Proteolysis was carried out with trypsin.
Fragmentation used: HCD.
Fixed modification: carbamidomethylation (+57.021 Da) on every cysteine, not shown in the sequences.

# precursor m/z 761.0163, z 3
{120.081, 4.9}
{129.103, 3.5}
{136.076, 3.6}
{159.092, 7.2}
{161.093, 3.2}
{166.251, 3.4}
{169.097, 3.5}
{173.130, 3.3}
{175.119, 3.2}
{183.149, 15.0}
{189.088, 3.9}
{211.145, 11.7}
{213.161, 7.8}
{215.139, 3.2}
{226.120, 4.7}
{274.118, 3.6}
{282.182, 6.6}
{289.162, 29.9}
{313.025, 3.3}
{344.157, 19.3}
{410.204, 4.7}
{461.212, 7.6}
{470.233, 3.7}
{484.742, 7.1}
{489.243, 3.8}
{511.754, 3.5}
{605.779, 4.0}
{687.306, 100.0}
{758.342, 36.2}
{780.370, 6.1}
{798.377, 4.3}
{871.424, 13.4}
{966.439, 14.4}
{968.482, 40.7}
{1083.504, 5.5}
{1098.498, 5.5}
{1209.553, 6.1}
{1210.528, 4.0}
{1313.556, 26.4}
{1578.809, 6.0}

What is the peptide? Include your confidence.
1) TSGSRFGSWMTDPLAPEGDNR: 0.99

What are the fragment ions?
{"120.081": "F immonium", "159.092": "W immonium", "161.093": "a2", "169.097": "int AP", "175.119": "y1", "183.149": "int PL-CO", "189.088": "b2", "211.145": "int PL", "274.118": "int SW", "282.182": "int PLA", "289.162": "y2", "344.157": "y6 2+", "461.212": "y4", "484.742": "y9 2+", "489.243": "b5", "687.306": "y6", "758.342": "y7", "780.370": "b8", "871.424": "y8", "966.439": "b9", "968.482": "y9", "1083.504": "y10", "1313.556": "b12"}

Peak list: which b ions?
b2, b5, b8, b9 and b12.

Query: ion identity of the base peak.
m/z 687.306 = y6; the last 6 residues (PEGDNR), charge 1+.

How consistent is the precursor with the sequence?
Theoretical m/z 761.0149; mass error +1.8 ppm.

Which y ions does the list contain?
y1, y2, y4, y6, y7, y8, y9 and y10.